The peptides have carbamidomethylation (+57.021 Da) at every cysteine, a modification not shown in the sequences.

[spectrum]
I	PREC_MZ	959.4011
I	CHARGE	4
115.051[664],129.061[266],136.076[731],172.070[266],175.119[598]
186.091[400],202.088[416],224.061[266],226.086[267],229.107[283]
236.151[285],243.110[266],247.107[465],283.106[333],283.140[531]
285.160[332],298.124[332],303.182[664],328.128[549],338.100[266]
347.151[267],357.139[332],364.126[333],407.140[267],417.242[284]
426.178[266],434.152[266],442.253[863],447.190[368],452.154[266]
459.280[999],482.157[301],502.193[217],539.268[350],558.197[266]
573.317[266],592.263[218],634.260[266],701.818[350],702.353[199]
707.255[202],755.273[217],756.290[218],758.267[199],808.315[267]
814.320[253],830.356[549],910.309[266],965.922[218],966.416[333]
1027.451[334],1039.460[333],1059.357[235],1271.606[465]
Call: NGGGSGSGGYNEGNSGGGQYFGGGQNDNPFGGNQN(+0.98)NQRR - very low / NGGGSGSGGYNEGNSGGGQYFGGGQNDNPFGGN(+0.98)QNNQRR - very low / NGGGSGSGGYNEGNSGGGQYFGGGQNDN(+0.98)PFGGNQNNQRR - very low / NGGGSGSGGYNEGNSGGGQYFGGGQNDNPFGGNQNN(+0.98)QRR - very low
Too few site-determining ions to place the modification firmly.
Fragment matches (best match): 459.280 is y3, 442.253 is y3-17, 136.076 is immonium Y, 175.119 is y1, 1271.606 is y11-17, 701.818 is y12^2, 1027.451 is y9-17, 966.416 is y18^2 M+1, 1039.460 is y19^2, 172.070 is b2, 573.317 is y4, 965.922 is y18^2

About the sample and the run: The biological material was derived from Bacillus subtilis. The sample: extract: phosphopeptide enrichment. Digestion enzyme: trypsin. Data were collected on TripleTOF 5600.